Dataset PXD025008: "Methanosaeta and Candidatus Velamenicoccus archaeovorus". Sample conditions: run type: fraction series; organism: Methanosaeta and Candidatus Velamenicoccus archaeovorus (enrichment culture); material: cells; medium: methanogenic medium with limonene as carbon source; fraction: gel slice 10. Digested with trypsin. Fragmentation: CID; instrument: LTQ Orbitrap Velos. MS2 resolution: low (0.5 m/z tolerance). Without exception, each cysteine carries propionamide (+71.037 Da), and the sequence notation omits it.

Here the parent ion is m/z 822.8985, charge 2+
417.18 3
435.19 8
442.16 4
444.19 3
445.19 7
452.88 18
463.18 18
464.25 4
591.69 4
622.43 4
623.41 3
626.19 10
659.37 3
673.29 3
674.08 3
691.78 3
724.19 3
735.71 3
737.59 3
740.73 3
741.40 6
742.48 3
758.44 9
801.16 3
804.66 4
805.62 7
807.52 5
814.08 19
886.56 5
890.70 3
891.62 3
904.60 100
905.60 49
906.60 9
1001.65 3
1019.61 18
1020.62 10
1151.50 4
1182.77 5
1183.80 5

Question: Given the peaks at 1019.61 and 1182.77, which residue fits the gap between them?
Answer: With a residue mass of 163.06, tyrosine (Y) matches the gap of 163.16.

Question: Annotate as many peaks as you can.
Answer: {"622.43": "y5", "807.52": "y7 +GK", "904.60": "y8 +P", "452.88": "y8^2", "1019.61": "y9 +D", "1182.77": "y10 +Y", "463.18": "b4", "626.19": "b5 +Y", "741.40": "b6 +D", "1151.50": "b10", "886.56": "y8-H2O", "1001.65": "y9-H2O", "758.44": "y13-H2O^2", "445.19": "b4-H2O", "435.19": "a4", "814.08": "p-H2O^2", "464.25": "b4 M+1", "742.48": "b6 M+1", "905.60": "y8 M+1", "1020.62": "y9 M+1"}

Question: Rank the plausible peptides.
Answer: [-17.0265]-QSTYYDPGKQFTVK (very strong)

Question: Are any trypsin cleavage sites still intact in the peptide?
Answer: 1, C-terminal to K9.

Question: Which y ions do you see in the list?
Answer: y5, y7, y8, y9 and y10.